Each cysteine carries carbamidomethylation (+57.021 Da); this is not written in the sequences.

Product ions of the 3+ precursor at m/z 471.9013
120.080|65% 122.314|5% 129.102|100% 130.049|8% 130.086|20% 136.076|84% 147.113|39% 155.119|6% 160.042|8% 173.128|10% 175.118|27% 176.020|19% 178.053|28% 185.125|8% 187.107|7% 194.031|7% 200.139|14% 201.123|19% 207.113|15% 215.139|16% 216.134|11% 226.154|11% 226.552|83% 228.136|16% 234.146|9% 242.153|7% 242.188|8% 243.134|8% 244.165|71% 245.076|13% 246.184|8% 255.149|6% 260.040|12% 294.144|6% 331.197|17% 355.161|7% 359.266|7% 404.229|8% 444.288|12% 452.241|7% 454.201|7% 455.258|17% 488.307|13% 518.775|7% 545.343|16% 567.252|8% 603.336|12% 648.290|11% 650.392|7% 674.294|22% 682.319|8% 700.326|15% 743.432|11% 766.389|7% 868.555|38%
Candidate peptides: {"KQFEDYDELVK": "very strong"}
PTMs: none
Formula: C64H96N14O22
Precursor error: -0.2 ppm
Share of listed intensity explained: 36%
Bonds covered: 7 of 10
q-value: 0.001
Measured neutral mass: 1412.682 Da
Stretches of unproven order: K1-F3, E4-D5
Peak identities: y1 = 147.113, y2 = 246.184, y3 = 359.266, y4 = 488.307, y5 = 603.336, y6 = 766.389, b3 = 404.229, b5 = 648.290, y1-H2O = 129.102, y1-NH3 = 130.086, b2-H2O(2+) = 120.080, Y immonium = 136.076

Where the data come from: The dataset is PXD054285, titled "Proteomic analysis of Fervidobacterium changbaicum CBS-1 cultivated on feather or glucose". Species sampled: Fervidobacterium changbaicum. Conditions of this sample: strain: CBS-1; genome: CP026721. The peptides result from digestion with trypsin. The data come from Orbitrap Exploris 480.